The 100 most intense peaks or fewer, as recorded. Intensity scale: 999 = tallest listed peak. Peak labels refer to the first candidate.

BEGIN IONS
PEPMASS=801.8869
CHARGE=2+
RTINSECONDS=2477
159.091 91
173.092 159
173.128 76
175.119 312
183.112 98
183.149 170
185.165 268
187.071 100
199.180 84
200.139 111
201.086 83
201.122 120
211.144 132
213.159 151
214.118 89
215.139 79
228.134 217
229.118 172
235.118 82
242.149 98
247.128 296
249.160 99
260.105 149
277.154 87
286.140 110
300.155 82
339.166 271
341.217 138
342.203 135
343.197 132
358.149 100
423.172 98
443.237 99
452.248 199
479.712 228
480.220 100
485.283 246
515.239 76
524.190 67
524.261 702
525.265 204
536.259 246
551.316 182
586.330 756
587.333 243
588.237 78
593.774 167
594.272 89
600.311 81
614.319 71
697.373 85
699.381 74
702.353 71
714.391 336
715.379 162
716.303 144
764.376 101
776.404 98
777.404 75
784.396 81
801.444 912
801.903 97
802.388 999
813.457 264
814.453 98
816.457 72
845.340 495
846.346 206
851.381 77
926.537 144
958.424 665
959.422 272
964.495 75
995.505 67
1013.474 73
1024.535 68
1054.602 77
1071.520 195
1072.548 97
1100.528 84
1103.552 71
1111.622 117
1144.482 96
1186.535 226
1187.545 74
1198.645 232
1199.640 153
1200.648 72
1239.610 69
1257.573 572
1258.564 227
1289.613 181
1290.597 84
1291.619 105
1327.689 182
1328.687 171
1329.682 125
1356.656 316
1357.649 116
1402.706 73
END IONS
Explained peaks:
y(2)-H2O 229.12
y(2) 247.13
int. DAV 286.14
int. IDA 300.16
int. LID 342.20
b(3) 358.15
b(8)^2 423.17
b(9)^2 479.71
b(10)^2 536.26
b(5) 588.24
b(11)^2 593.77
b(11)^2 13C 594.27
b(7) 716.30
y(14)-H2O^2 764.38
b(8) 845.34
b(8) 13C 846.35
b(9) 958.42
b(9) 13C 959.42
b(10) 1071.52
b(11) 1186.54
b(11) 13C 1187.55
b(12) 1257.57
b(13) 1356.66
b(13) 13C 1357.65
Shortlist:
#1 GHYTEGAELIDAVLD 0.99
Theoretical neutral mass: 1601.7573 Da; Mass error: +1.2 ppm; Intensity explained: 29%; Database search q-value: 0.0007; Observed mass: 1601.759 Da; Termini: one end was not made by the enzyme; Stretches of unproven order: G1-Y3, T4-E5, G6-A7, L14-D15

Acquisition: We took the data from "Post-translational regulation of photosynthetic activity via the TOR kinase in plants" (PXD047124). The material is from Nicotiana benthamiana. Recorded for this sample: material: leaf; treatment: AZD-8055 (TOR inhibitor); dose: 10 µM. Protease: trypsin. Instrument = Q Exactive; fragmentation = HCD.